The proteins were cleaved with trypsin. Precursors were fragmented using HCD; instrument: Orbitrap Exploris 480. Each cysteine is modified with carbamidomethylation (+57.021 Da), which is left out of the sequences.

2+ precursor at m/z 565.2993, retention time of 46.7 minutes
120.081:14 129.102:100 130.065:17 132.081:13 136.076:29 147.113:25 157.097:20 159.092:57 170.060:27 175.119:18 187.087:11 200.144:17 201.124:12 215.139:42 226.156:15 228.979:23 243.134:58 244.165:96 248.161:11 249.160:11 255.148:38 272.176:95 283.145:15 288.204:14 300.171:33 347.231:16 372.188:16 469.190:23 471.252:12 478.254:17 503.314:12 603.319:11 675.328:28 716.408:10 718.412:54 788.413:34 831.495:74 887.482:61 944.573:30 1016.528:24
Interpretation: not identified
Precursor neutral mass: 1128.584 Da